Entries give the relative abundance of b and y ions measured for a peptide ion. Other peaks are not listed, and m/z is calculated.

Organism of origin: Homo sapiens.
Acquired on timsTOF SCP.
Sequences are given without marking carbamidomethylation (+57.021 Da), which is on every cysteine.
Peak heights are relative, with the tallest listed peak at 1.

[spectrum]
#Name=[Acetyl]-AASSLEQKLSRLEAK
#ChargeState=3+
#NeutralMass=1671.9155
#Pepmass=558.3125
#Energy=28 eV
m/e Intensity Annotation
359.156 0.273 b4
472.798 0.248 y8^2+
529.280 0.752 b10^2+
536.827 1.000 y9^2+
601.283 0.405 b6
601.349 0.545 y10^2+
616.378 0.347 y5
657.891 0.074 y11^2+
701.407 0.413 y12^2+
703.410 0.149 y6
744.923 0.975 y13^2+
780.441 0.289 y14^2+
816.494 0.331 y7
944.589 0.281 y8
1072.647 0.248 y9

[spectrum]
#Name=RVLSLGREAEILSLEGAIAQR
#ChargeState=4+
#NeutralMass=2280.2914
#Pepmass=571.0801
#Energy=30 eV
m/e Intensity Annotation
303.178 0.329 y2
369.261 0.188 b3
374.215 1.000 y3
429.246 0.235 y8^2+
456.275 0.256 b8^2+
487.299 0.577 y4
556.315 0.944 b10^2+
558.336 0.393 y5
612.857 0.461 b11^2+
615.357 0.646 y6
626.398 0.201 b6
669.399 0.487 b12^2+
712.915 0.491 b13^2+
744.400 0.457 y7
769.457 0.171 b14^2+
833.978 0.154 b15^2+
857.484 0.132 y8
862.489 0.175 b16^2+
898.007 0.248 b17^2+
944.516 0.085 y9

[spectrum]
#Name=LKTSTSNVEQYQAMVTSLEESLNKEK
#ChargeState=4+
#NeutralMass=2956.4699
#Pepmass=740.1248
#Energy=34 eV
m/e Intensity Annotation
242.186 0.478 b2
404.250 0.789 y3
416.232 0.889 b8^2+
480.753 0.733 b9^2+
518.293 0.889 y4
531.314 0.767 b5
544.783 0.922 b10^2+
588.809 0.767 y10^2+
618.346 0.533 b6
626.314 0.700 b11^2+
631.377 1.000 y5
639.333 0.522 y11^2+
688.867 0.689 y12^2+
690.344 0.378 b12^2+
718.409 0.100 y6
732.389 0.489 b7
789.906 0.700 y14^2+
831.457 0.667 b8
847.452 0.122 y7
853.935 0.344 y15^2+
935.467 0.211 y16^2+
960.500 0.711 b9
1088.558 0.256 b10
1089.579 0.333 y9
1507.767 0.111 y13

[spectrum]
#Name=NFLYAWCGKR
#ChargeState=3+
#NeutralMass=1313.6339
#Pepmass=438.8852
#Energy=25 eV
m/e Intensity Annotation
353.676 0.414 y5^2+
360.235 0.138 y3
470.727 0.572 y7^2+
520.266 1.000 y4
527.269 0.510 y8^2+
706.345 0.131 y5
777.382 0.414 y6
940.446 0.131 y7

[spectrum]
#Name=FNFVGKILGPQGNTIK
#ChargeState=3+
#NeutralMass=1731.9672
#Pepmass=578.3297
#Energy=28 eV
m/e Intensity Annotation
262.119 0.580 b2
361.245 0.550 y3
407.725 0.470 y8^2+
409.187 0.670 b3
475.287 0.540 y4
508.255 0.830 b4
520.809 0.530 y10^2+
532.309 0.290 y5
613.367 0.770 y12^2+
660.367 0.100 y6
662.901 0.360 y13^2+
686.872 1.000 b13^2+
693.372 0.220 b6
736.435 0.710 y14^2+
757.420 0.670 y7
793.457 0.560 y15^2+
806.456 0.260 b7
814.442 0.480 y8
927.526 0.410 y9

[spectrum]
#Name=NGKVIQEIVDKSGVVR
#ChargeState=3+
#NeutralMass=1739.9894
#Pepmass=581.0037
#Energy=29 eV
m/e Intensity Annotation
256.663 0.559 b5^2+
300.167 0.255 b3
320.692 0.510 b6^2+
323.206 0.745 y6^2+
380.719 0.627 y7^2+
399.235 0.422 b4
430.253 0.177 y8^2+
430.277 0.706 y4
486.795 0.804 y9^2+
512.319 0.490 b5
517.309 1.000 y5
551.317 0.579 y10^2+
615.346 0.931 y11^2+
640.378 0.971 b6
645.404 0.716 y6
671.888 0.902 y12^2+
721.422 0.784 y13^2+
760.431 0.500 y7
769.420 0.225 b7
859.500 0.304 y8
882.504 0.088 b8

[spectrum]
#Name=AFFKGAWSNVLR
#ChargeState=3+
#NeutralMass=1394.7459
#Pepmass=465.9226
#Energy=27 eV
m/e Intensity Annotation
288.203 0.583 y2
387.271 0.861 y3
501.314 0.595 y4
588.346 1.000 y5
622.335 0.671 b6
774.426 0.848 y6
845.463 0.785 y7
902.484 0.329 y8

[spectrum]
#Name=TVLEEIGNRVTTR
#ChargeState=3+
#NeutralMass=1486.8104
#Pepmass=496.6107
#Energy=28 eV
m/e Intensity Annotation
402.228 0.473 y7^2+
458.770 0.966 y8^2+
476.283 0.623 y4
523.291 0.452 y9^2+
587.812 1.000 y10^2+
632.384 0.130 y5
644.354 0.788 y11^2+
693.889 0.521 y12^2+
803.448 0.178 y7